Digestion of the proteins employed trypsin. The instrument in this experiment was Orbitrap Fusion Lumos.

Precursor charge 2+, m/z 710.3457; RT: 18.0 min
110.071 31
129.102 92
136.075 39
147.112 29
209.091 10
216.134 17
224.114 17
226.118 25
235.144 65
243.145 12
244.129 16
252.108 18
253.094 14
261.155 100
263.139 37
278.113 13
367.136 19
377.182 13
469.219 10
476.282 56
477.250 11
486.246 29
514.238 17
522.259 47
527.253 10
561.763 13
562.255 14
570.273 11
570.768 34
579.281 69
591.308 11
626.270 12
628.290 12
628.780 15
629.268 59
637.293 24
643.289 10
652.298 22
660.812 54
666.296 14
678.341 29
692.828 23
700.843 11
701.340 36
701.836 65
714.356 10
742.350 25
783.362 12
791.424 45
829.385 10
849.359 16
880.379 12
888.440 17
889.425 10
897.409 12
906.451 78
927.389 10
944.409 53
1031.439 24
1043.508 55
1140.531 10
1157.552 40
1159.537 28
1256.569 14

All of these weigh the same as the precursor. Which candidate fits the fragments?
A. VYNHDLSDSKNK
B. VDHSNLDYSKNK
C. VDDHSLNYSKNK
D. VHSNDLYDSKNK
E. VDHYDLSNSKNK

A

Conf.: firm, 99%
Labelled peaks:
110.071 H immonium
129.102 y1-H2O+
136.075 Y immonium
147.112 y1+
216.134 int. SK
224.114 int. NH-CO
235.144 a2+
243.145 y2-H2O+
244.129 y2-NH3+
252.108 int. NH
253.094 int. HD
261.155 y2+
263.139 b2+
278.113 int. YN
367.136 int. NHD
377.182 b3+
476.282 y4+
486.246 a4+
514.238 b4+
522.259 y9++
570.273 y10-H2O++
570.768 y10-NH3++
579.281 y10++
591.308 y5+
628.290 b11-H2O++
628.780 b11-NH3++
629.268 b5+
637.293 b11++
652.298 y11-NH3++
660.812 y11++
678.341 y6+
701.340 precursor-H2O++
701.836 precursor-NH3++
714.356 a6+
742.350 b6+
791.424 y7+
829.385 b7+
888.440 y8-H2O+
889.425 y8-NH3+
906.451 y8+
927.389 b8-NH3+
944.409 b8+
1031.439 b9+
1043.508 y9+
1140.531 y10-NH3+
1157.552 y10+
1159.537 b10+